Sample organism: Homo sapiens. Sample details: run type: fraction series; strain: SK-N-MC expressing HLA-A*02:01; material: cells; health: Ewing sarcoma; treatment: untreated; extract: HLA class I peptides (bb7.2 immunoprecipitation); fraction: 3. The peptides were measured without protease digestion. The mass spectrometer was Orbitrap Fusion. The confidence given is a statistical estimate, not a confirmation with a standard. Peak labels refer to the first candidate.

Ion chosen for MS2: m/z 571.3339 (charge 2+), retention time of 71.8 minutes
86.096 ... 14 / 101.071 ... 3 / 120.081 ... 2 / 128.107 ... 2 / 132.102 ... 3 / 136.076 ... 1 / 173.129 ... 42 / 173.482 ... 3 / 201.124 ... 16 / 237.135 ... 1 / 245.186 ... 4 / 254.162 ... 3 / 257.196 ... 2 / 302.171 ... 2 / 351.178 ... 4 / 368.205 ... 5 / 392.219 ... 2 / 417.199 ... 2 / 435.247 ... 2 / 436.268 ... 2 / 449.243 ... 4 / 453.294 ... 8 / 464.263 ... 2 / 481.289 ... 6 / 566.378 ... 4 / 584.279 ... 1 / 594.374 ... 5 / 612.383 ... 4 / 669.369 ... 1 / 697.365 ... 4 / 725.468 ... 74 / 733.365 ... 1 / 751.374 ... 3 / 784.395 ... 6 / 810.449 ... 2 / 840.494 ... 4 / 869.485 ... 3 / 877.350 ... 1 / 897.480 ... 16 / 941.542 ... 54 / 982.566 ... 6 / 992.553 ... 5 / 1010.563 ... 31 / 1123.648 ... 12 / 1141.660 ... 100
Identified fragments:
- 132.102: y1
- 245.186: y2
- 725.468: y6
- 840.494: y7
- 941.542: y8
- 201.124: b2
- 302.171: b3
- 417.199: b4
- 784.395: b7
- 897.480: b8
- 449.243: b8++
- 1010.563: b9
- 992.553: b9-H2O
- 173.129: a2
- 869.485: a8
- 982.566: a9
- 1141.660: p
- 254.162: int PR
- 368.205: int PRN
- 481.289: int PRNI
- 594.374: int PRNIL
- 86.096: imm L/I
Best hit: TVTDPRNILL (low) / TVTDPRNLLL (low)
The sequence fits with Ile and with Leu.
Precursor neutral mass: 1140.653 Da